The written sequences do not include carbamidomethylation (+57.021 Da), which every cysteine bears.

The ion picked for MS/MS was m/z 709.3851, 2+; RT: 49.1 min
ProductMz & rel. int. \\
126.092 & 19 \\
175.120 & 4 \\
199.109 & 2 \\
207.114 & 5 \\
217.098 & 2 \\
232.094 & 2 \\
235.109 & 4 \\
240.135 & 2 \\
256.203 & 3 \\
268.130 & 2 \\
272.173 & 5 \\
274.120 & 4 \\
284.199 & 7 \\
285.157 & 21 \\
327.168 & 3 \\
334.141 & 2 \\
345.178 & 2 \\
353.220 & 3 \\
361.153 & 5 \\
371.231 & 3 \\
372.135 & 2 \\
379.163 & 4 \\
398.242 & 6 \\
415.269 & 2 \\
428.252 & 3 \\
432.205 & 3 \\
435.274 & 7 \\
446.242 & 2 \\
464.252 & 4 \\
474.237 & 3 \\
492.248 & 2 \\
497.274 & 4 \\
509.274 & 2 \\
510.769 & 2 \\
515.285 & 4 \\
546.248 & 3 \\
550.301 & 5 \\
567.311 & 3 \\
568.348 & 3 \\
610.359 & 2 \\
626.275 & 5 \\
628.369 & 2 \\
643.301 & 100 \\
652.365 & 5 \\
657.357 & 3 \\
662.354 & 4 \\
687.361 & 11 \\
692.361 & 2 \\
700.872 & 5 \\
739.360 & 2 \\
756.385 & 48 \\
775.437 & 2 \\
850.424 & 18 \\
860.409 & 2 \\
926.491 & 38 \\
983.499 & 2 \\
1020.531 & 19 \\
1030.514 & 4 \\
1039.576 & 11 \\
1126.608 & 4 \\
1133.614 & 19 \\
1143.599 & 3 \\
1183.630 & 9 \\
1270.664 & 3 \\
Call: NK(+42.01)LK(+42.01)YHDFLR, 90%
Molecular formula: C66H100N18O17
Precursor mass error: +3.0 ppm
Backbone bonds with an ion: 8 of 9
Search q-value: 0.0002
Neutral mass: 1416.756 Da
Identified fragments: 126.092: Imm-K(ac)-NH3, 175.120: y1, 268.130: b2-NH3, 285.157: b2, 398.242: b3, 435.274: y3, 492.248: b7^2, 510.769: y7^2, 550.301: y4, 567.311: y8^2, 568.348: b4, 652.365: y9^2, 687.361: y5, 700.872: prec-NH3^2, 850.424: y6, 983.499: b7, 1020.531: y7, 1133.614: y8

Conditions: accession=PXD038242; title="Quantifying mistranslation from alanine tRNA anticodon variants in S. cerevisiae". Taxon: Saccharomyces cerevisiae. Sample details: material: cells; medium: medium lacking leucine and uracil. Proteolytic enzyme: trypsin. MS instrument: Orbitrap Eclipse | fragmentation: HCD.